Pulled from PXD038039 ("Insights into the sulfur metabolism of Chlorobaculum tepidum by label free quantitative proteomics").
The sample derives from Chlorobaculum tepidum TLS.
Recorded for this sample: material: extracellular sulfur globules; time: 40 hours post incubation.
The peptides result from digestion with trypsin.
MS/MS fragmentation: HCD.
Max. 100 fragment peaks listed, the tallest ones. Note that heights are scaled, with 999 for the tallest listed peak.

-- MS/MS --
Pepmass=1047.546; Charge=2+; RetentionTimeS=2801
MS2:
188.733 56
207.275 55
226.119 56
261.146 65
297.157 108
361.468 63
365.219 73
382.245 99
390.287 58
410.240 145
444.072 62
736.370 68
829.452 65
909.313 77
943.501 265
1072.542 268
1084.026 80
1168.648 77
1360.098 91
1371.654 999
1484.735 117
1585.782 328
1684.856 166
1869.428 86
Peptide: GPAALVTLPSDEPAPFENIR (prob. 0.90)
PTMs: none | Molecular formula: C94H148N24O30 | Monoisotopic mass: 2093.0793 Da | Explained intensity: 72% | Bond coverage: 8 of 19 | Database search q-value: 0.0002 | Species: Chlorobaculum tepidum
Ions assigned: 226.119 (b_3+), 297.157 (b_4+), 382.245 (a_5+), 410.240 (b_5+), 943.501 (y_8+), 1072.542 (y_9+), 1371.654 (y_12+), 1484.735 (y_13+), 1585.782 (y_14+), 1684.856 (y_15+)